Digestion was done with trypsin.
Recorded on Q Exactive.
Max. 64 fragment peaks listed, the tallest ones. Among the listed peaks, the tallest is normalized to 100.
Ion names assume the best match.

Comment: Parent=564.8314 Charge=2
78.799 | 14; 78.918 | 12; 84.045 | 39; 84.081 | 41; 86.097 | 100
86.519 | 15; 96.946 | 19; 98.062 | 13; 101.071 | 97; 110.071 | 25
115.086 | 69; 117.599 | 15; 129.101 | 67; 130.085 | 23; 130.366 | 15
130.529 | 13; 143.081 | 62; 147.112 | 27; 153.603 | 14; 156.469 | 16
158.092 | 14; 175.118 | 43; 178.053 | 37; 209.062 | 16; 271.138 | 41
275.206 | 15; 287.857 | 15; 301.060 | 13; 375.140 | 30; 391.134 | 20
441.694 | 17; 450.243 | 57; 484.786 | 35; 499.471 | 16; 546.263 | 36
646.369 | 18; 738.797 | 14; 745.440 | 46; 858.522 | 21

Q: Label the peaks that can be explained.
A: 86.097 [Imm-L/I], 101.071 [Imm-Q], 115.086 [a2], 129.101 [y1-H2O], 143.081 [b2], 745.440 [y6], 84.081 [Imm-K-NH3], 271.138 [b3], 84.045 [Imm-E-H2O], 484.786 [y8-H2O^2], 147.112 [y1], 130.085 [y1-NH3], 858.522 [y7], 646.369 [y5], 275.206 [y2]

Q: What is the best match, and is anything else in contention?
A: AAQIVEELKK
Certainty: very strong, 99%